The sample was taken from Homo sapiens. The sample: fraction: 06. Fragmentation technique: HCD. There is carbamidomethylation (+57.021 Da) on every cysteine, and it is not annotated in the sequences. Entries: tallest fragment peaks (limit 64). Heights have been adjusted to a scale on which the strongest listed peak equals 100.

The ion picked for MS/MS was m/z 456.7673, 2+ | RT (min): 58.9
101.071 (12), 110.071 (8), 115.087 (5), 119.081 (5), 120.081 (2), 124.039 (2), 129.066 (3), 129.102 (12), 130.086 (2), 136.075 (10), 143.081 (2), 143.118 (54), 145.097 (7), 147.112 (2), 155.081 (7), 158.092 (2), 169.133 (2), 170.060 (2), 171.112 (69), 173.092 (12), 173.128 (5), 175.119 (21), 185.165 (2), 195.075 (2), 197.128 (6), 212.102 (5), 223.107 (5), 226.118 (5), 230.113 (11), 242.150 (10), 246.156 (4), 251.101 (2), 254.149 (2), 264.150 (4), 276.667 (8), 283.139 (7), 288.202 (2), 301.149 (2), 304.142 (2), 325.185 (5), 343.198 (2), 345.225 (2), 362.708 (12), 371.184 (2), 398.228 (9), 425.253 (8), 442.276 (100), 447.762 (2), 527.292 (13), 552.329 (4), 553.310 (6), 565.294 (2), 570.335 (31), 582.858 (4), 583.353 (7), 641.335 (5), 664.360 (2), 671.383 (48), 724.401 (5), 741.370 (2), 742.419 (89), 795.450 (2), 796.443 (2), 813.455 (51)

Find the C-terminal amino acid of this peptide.
Arginine, written R.

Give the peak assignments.
175.119 -> y1 +R, 246.156 -> y2 +A, 345.225 -> y3 +V, 442.276 -> y4 +P, 570.335 -> y5 +Q, 671.383 -> y6 +T, 742.419 -> y7 +A, 813.455 -> y8 +A, 171.112 -> b2 +VA, 242.150 -> b3 +A, 343.198 -> b4 +T, 158.092 -> y1-NH3, 425.253 -> y4-NH3, 553.310 -> y5-NH3, 362.708 -> y7-H2O^2+, 795.450 -> y8-H2O, 398.228 -> y8-H2O^2+, 325.185 -> b4-H2O, 143.118 -> a2, 447.762 -> parent-H2O^2+, 115.087 -> int. AA-CO, 143.081 -> int. AA, 145.097 -> int. AT-CO, 155.081 -> int. AT-H2O, 169.133 -> int. PV-CO, 173.092 -> int. AT, 197.128 -> int. PV, 212.102 -> int. TQ-H2O, 226.118 -> int. QP, 230.113 -> int. TQ, 283.139 -> int. ATQ-H2O, 301.149 -> int. ATQ, 101.071 -> imm(Q)

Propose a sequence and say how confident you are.
  VAATQPVAR, very strong, 99%